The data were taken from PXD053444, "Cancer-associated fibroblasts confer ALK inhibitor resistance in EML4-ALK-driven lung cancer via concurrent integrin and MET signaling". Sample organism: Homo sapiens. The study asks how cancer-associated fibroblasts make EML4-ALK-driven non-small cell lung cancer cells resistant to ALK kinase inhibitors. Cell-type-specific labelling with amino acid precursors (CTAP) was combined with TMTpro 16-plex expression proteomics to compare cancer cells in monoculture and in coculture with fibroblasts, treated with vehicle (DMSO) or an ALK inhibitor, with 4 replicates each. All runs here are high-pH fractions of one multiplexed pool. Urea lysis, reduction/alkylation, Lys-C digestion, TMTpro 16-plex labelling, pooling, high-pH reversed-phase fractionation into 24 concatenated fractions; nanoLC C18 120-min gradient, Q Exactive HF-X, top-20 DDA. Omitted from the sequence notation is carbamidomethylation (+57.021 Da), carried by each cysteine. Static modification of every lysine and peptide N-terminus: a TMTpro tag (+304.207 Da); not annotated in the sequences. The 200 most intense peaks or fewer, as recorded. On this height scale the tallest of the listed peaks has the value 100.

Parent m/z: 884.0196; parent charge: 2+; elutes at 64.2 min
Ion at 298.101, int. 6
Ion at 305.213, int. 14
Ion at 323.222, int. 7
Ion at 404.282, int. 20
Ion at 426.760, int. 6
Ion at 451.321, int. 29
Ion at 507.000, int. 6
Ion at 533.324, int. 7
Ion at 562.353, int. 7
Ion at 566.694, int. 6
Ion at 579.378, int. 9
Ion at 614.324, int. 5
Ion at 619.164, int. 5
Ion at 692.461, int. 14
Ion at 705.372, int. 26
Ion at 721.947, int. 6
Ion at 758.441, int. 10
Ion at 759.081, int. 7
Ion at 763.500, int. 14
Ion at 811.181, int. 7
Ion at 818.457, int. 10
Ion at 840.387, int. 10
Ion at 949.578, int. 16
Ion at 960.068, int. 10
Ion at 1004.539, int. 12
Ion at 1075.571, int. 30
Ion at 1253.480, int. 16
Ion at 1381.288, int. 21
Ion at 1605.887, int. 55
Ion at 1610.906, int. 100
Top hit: VEGDIWALQK - confident
Modifications: only the fixed ones
Theoretical neutral mass: 1766.0224 Da
Intensity explained: 42%
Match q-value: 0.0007
Protein: Large ribosomal subunit protein mL49 (MRPL49, Q13405)
Location: 113-122
Neutral mass: 1766.025 Da
Residues whose order the peaks leave open: G3-D4
Assignments: 305.213 [tag ion] | 404.282 [b1] | 451.321 [y1] | 533.324 [b2] | 562.353 [a3] | 579.378 [y2] | 692.461 [y3] | 705.372 [b4] | 763.500 [y4] | 818.457 [b5] | 949.578 [y5] | 1004.539 [b6] | 1075.571 [b7]